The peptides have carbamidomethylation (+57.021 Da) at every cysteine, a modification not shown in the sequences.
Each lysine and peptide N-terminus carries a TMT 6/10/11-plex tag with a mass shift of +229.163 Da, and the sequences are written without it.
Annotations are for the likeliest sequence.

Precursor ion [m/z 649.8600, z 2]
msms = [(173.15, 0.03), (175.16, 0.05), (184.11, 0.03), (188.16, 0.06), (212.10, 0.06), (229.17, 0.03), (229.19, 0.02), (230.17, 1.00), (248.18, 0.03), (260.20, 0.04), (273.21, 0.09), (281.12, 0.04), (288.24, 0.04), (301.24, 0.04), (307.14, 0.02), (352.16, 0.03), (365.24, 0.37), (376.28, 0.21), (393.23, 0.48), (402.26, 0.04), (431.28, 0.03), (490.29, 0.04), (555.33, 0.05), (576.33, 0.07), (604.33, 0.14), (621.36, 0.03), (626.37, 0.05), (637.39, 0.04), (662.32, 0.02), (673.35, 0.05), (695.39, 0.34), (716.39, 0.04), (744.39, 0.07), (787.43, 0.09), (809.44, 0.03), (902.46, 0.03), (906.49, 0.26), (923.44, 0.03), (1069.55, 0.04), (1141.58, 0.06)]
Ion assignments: y1 +K (376.28), y3 +EW[+3.9949] (695.39), y5 +GG (809.44), y6 +P (906.49), b1 +Y (393.23), b2 +P (490.29), b4 +GG (604.33), b6 +EW[+3.9949] (923.44), a1 (365.24), a4 (576.33), int. PGG (212.10), whole tag (230.17)
Plausible peptides: {"YPGGEW[+3.9949]K": 0.90}
Modifications: oxidation to kynurenine on W6
Elemental formula: C55[13C]8H93N11[15N]2O16
Calculated monoisotopic mass: 1297.7072 Da
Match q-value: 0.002
Source protein: Myoferlin (Myof, Q69ZN7)
Residues: 928-934
Measured neutral mass: 1297.705 Da

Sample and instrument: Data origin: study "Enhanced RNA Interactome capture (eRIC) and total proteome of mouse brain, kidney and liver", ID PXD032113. organism=Mus musculus. Experimental condition: strain: C57BL/6J; genotype: wild type. Enzymatic digestion was performed using trypsin. What were the spectra measured on? Orbitrap Fusion Lumos.